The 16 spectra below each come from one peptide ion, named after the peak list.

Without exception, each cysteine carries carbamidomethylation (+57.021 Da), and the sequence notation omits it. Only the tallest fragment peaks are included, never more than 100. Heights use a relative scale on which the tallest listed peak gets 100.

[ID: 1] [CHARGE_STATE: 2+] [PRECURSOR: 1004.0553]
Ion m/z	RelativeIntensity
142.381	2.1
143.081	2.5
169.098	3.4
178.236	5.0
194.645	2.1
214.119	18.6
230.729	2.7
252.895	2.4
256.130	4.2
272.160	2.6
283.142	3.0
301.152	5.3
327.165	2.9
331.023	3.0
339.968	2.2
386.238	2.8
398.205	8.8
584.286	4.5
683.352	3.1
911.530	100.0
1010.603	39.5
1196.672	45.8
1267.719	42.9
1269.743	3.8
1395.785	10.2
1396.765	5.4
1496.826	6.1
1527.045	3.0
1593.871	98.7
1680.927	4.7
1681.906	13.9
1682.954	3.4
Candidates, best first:
  AAALSPTGAAWVPAALALAER, probability 0.99
Ion assignments:
143.081  b2
169.098  int(PA)
214.119  b3
256.130  int(PTG)
272.160  int(ALS)
301.152  int(TGAA)
327.165  int(PTGA)
398.205  int(PTGAA)
584.286  int(PTGAAW)
911.530  y9
1010.603  y10
1196.672  y11
1267.719  y12
1395.785  y14
1496.826  y15
1593.871  y16
1680.927  y17

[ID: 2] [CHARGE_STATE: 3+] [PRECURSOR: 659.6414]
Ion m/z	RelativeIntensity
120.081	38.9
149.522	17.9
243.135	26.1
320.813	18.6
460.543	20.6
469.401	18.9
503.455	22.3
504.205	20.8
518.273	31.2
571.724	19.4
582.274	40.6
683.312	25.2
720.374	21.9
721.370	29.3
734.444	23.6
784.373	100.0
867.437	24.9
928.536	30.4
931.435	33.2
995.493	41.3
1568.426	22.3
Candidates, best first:
  NM(ox)LEETLAQFTTPM(ox)YR, probability 0.90
Ion assignments:
120.081  immonium F
243.135  int(LE)
504.205  b4
518.273  y4-CH4SO
582.274  y4
683.312  y5
784.373  y6
867.437  y7-CH4SO
931.435  y7
995.493  y8-CH4SO

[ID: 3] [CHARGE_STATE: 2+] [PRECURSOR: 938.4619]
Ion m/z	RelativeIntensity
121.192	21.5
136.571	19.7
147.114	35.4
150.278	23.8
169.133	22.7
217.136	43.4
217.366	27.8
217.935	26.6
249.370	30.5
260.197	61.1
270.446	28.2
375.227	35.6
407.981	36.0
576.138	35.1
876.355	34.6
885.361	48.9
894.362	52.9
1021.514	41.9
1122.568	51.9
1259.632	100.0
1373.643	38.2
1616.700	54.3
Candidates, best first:
  LMDGSIHTGFVEDVDLK, probability 0.90
Ion assignments:
147.114  y1
217.136  a2
260.197  y2
375.227  y3
1021.514  y9
1122.568  y10
1259.632  y11
1616.700  b15

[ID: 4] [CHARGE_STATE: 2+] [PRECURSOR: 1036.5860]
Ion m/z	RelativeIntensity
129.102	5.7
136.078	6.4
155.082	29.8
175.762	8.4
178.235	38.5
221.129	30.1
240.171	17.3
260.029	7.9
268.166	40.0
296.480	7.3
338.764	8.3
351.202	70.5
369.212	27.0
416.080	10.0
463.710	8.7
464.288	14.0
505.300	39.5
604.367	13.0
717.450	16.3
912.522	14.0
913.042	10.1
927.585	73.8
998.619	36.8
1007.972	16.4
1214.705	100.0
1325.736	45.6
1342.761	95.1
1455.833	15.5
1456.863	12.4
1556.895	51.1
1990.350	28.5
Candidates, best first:
  TFPGITIQSEAPLLVTTGVK, probability 0.99
Ion assignments:
129.102  y1-H2O
155.082  int(PG)
221.129  a2
268.166  int(PGI)
369.212  int(PGIT)
505.300  y5
604.367  y6
717.450  y7
912.522  y18++
927.585  y9
998.619  y10
1214.705  y12
1325.736  y13-NH3
1342.761  y13
1455.833  y14
1556.895  y15

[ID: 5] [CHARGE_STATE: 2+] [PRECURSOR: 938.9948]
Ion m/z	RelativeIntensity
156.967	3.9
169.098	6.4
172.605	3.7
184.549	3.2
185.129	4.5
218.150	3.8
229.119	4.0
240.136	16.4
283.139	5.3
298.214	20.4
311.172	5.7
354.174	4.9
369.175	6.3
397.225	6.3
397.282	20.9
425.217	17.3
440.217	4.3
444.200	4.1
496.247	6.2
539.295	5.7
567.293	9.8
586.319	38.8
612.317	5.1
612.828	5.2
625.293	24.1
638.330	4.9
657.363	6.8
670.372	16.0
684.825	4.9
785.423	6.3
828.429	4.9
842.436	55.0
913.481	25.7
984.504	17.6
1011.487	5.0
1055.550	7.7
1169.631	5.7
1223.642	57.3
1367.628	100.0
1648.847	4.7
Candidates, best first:
  ALIVIPMQSGEIPDEHK, probability 0.90
Ion assignments:
185.129  b2
298.214  b3
397.282  b4
625.293  y5
1011.487  y9
1367.628  y12

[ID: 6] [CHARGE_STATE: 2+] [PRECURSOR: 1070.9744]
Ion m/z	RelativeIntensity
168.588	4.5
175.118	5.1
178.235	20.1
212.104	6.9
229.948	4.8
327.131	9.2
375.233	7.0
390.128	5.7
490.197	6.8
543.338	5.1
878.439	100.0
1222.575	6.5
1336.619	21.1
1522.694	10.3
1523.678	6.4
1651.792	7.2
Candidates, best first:
  DPNYESVNTQDPNYESLR, probability 0.90
Ion assignments:
175.118  y1
212.104  int(PN)
327.131  b3
375.233  y3
490.197  b4
878.439  y7
1222.575  y10
1336.619  y11
1522.694  y13

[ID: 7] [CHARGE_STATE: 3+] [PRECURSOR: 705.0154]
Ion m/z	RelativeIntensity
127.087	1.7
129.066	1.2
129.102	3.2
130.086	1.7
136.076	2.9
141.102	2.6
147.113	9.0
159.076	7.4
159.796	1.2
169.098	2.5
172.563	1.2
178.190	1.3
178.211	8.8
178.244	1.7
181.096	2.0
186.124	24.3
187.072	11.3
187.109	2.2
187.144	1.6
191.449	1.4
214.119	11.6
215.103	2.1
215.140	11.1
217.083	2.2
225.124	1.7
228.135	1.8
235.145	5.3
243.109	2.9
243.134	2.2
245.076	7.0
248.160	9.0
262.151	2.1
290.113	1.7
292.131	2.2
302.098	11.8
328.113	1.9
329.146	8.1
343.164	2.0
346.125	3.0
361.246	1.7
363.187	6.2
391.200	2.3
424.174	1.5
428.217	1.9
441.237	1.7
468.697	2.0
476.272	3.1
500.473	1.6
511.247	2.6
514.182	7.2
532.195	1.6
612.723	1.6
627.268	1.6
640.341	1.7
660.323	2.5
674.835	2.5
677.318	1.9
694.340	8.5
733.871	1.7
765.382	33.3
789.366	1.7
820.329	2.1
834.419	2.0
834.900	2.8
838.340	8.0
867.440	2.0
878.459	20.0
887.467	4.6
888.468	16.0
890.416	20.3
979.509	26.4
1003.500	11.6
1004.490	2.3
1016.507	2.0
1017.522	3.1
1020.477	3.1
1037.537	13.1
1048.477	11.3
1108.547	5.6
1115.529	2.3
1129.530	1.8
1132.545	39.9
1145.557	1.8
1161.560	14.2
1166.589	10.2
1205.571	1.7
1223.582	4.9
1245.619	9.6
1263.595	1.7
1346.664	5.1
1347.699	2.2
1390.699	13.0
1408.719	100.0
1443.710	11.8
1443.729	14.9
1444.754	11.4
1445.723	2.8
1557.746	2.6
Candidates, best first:
  NVDVQNPTIEITENHFSR, probability 0.99
Ion assignments:
186.124  a2
214.119  b2
262.151  y2
329.146  b3
343.164  int(DVQ)
428.217  b4
441.237  int(PTIE)
660.323  y5
789.366  y6
834.419  y14-H2O++
834.900  y14-NH3++
890.416  y7
1003.500  y8
1115.529  y9-NH3
1132.545  y9
1245.619  y10
1346.664  y11
1443.729  y12
1557.746  y13

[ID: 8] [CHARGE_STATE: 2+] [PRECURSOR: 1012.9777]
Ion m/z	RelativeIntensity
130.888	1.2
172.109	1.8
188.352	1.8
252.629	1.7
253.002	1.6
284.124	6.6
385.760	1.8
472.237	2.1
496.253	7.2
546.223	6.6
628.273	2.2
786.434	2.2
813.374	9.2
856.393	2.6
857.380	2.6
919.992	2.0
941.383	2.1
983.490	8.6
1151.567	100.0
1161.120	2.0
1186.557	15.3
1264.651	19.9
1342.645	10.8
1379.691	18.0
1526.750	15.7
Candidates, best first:
  GTGPGEFDLPAGITTDTYGR, probability 0.90
Ion assignments:
284.124  int(PGE)
496.253  y4
546.223  int(PGEFD)
628.273  b7-H2O
813.374  y7
856.393  b9-H2O
983.490  y9
1151.567  y11
1264.651  y12
1379.691  y13
1526.750  y14

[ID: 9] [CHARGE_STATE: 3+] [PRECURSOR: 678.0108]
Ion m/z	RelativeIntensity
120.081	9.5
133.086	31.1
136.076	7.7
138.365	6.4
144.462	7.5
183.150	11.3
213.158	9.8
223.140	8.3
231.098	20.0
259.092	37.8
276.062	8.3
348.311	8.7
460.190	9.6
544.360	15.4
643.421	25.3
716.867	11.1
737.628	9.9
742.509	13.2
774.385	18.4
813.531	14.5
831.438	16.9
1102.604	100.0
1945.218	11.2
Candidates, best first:
  EEILDCAVCEAVVAAVRK, probability 0.90
Ion assignments:
231.098  a2
259.092  b2
544.360  y5
643.421  y6
716.867  y13++
774.385  y14++
813.531  y8
1102.604  y10

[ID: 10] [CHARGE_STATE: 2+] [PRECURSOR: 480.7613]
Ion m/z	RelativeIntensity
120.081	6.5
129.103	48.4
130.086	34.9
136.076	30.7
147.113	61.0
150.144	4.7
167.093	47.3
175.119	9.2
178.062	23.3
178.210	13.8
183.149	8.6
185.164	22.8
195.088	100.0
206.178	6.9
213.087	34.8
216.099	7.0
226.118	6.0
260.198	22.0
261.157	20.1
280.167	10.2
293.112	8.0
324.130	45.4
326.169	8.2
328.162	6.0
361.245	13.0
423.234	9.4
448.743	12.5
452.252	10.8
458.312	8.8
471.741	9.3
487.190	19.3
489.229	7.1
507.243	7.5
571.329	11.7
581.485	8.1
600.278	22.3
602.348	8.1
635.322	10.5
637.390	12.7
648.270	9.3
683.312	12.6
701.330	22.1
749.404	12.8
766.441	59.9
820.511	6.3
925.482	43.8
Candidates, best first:
  GHEYLTLK, probability 0.99
Ion assignments:
129.103  y1-H2O
130.086  y1-NH3
136.076  immonium Y
147.113  y1
167.093  a2
195.088  b2
260.198  y2
293.112  int(EY)
324.130  b3
361.245  y3
452.252  y7++
487.190  b4
507.243  int(EYLT)
600.278  b5
637.390  y5
683.312  b6-H2O
701.330  b6
749.404  y6-NH3
766.441  y6

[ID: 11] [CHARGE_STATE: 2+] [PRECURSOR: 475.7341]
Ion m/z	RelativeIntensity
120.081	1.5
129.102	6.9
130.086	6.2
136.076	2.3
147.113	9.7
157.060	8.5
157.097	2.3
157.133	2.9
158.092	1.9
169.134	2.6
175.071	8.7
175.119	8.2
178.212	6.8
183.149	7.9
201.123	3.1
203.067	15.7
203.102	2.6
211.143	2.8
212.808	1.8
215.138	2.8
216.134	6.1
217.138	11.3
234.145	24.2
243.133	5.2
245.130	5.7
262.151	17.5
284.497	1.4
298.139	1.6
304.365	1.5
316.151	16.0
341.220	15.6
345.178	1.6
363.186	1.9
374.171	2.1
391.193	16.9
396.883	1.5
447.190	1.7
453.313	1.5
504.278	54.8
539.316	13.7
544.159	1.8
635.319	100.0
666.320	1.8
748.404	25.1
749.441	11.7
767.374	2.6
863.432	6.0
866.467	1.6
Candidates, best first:
  SDIMLESR, probability 0.99
Ion assignments:
158.092  y1-NH3
175.071  a2
175.119  y1
203.067  b2
215.138  int(LE-CO)
217.138  int(IM-CO)
243.133  int(LE)
245.130  int(IM)
262.151  y2
298.139  b3-H2O
316.151  b3
374.171  y3-NH3
391.193  y3
447.190  b4
504.278  y4
635.319  y5
748.404  y6
863.432  y7

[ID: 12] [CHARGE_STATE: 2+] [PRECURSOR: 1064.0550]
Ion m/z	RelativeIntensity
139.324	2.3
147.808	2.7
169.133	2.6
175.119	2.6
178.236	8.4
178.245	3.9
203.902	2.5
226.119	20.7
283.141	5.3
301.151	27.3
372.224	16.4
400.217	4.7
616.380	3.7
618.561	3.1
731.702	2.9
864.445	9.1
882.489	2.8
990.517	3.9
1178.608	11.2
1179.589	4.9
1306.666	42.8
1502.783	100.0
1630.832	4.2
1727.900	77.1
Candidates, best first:
  VSNVPQPVGASTSSAESAAVLR, probability 0.90
Ion assignments:
175.119  y1
226.119  int(PQ)
283.141  b3-H2O
301.151  b3
372.224  a4
400.217  b4
616.380  y6
864.445  y18++
990.517  y10
1178.608  y12
1306.666  y14
1502.783  y16
1630.832  y17
1727.900  y18

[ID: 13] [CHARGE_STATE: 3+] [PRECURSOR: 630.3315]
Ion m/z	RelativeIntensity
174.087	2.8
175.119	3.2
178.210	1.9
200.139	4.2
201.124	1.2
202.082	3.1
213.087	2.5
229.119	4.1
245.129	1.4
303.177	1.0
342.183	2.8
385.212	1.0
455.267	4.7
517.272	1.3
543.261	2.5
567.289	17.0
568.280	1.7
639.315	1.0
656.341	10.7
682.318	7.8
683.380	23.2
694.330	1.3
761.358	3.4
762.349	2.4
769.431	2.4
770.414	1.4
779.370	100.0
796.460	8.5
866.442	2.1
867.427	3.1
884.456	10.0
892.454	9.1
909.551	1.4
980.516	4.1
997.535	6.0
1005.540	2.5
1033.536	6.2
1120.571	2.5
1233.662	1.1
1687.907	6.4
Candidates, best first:
  NSPPFILDILPDTYQR, probability 0.99
Ion assignments:
174.087  a2
175.119  y1
201.124  int(LD-CO)
202.082  b2
213.087  int(PD)
229.119  int(LD)
245.129  int(PF)
303.177  y2
342.183  int(PPF)
455.267  int(PPFI)
543.261  b5
567.289  y4
639.315  b6-NH3
656.341  b6
682.318  y5
683.380  int(PPFILD)
761.358  y6-H2O
762.349  y6-NH3
769.431  b7
779.370  y6
866.442  b8-H2O
867.427  b8-NH3
884.456  b8
892.454  y7
980.516  b9-NH3
997.535  b9
1005.540  y8
1120.571  y9
1233.662  y10
1687.907  y14

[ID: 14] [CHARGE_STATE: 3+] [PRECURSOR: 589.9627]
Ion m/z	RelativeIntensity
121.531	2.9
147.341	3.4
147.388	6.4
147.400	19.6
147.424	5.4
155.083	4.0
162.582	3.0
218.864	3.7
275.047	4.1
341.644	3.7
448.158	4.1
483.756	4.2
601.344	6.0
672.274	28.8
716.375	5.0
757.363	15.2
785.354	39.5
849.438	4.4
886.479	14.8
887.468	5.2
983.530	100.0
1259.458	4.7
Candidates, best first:
  GDRGNDGLPGLDGRPGSK, probability 0.90
Ion assignments:
155.083  int(PG)
483.756  y10-NH3++
601.344  y6
672.274  b7
716.375  y7
757.363  a8
785.354  b8
886.479  y9
983.530  y10

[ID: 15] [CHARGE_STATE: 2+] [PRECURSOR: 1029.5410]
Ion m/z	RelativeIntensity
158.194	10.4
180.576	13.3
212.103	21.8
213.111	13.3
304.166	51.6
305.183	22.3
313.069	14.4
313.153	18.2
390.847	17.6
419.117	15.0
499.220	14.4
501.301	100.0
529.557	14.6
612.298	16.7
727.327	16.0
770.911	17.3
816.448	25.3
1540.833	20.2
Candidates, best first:
  FGVVDPNTGEIIVTDPVTGK, probability 0.90
Ion assignments:
212.103  int(PN)
304.166  b3
305.183  y3
313.153  int(PNT)
501.301  y5
612.298  int(PNTGEI)
770.911  y15++
816.448  y8
1540.833  y15

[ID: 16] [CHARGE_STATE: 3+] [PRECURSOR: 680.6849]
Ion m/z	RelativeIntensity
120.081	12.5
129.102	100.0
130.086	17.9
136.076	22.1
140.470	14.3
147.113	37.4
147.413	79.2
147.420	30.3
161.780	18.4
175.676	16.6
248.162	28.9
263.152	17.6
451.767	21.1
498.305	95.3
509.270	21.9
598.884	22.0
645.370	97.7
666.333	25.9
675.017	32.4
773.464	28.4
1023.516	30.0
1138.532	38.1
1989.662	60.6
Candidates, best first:
  RELVFKEDGQEYAQVTK, probability 0.99
Ion assignments:
120.081  immonium F
129.102  y1-H2O
130.086  y1-NH3
136.076  immonium Y
147.113  y1
248.162  y2
451.767  b7++
498.305  b4
509.270  b8++
645.370  b5
666.333  b11++
675.017  parent-NH3+++
773.464  b6
1023.516  y9
1138.532  y10

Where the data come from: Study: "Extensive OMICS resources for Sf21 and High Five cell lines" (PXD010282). The study covers Spodoptera frugiperda and Trichoplusia ni. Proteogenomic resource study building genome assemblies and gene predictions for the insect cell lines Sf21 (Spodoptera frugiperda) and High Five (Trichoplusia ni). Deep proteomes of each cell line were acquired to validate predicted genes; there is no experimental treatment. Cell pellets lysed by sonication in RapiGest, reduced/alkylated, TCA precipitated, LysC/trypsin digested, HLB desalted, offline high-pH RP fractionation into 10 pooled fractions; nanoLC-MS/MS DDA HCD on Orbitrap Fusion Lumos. Protein digestion was performed with trypsin. Where isotope peaks gave a fragment's charge, it was converted to its singly charged m/z.